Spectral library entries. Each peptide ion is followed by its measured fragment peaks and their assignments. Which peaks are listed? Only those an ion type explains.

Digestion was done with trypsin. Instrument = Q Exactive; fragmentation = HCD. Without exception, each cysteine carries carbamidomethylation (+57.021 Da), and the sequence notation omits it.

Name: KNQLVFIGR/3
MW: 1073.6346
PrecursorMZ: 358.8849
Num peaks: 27
84.0449 5 imm. Q-NH3
84.0811 32 imm. K-NH3
86.0967 100 imm. L/I
120.0805 62 imm. F
158.0913 6 y1-NH3
175.1181 29 y1
215.1135 9 y2-NH3
232.1393 33 y2
233.1633 18 int. FI-CO
242.1490 3 int. QL
243.1088 9 int. NQ
243.1441 7 b2
246.6495 5 y4++
261.1582 5 int. FI
328.1986 5 y3-NH3
345.2231 43 y3
353.1903 5 b3-H2O
354.1736 10 b3-NH3
356.1888 9 int. NQL
371.2017 23 b3
466.2750 6 b4-H2O
467.2600 12 b4-NH3
484.2857 34 b4
492.2906 97 y4
566.3287 4 b5-NH3
583.3554 11 b5
591.3538 9 y5
Confidence in the match: 0.99

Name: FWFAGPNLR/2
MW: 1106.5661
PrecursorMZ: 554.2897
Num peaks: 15
86.0967 43 imm. L/I
120.0805 50 imm. F
159.0908 10 imm. W
175.1180 16 y1
191.1166 2 int. FA-CO
219.1112 3 int. FA
306.1587 46 a2
334.1531 53 b2
472.2449 6 y8-NH3++
481.2191 5 b3
499.2950 9 y4
556.3175 35 y5
627.3542 49 y6
757.3882 3 y7-NH3
774.4210 100 y7
Confidence in the match: 0.99

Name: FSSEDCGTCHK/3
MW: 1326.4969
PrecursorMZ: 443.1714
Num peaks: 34
102.0551 5 imm. E
110.0713 3 imm. H
120.0804 100 imm. F
129.1015 5 y1-H2O
130.0857 3 y1-NH3
133.0423 3 imm. C(cam)
147.0756 6 int. SS-CO
147.1120 6 y1
157.0600 4 int. SS-H2O
175.0703 5 int. SS
189.0858 8 int. SE-CO
207.1117 18 a2
217.0800 8 int. SE
235.1061 5 b2
245.0746 1 int. ED
266.1589 2 y2-H2O
284.1705 4 y2
332.1060 2 int. SED
381.6521 6 y6++
439.1664 7 y7++
494.6825 8 y8-H2O++
503.6865 5 y8++
538.1964 3 y9-H2O++
545.2494 3 y4
547.2021 14 y9++
581.7109 4 y10-H2O++
584.2552 3 y5-H2O
590.7184 14 y10++
602.2683 12 y5
762.2957 8 y6
859.3098 2 y7-H2O
877.3237 14 y7
988.3493 2 y8-H2O
1006.3581 3 y8
Confidence in the match: 0.99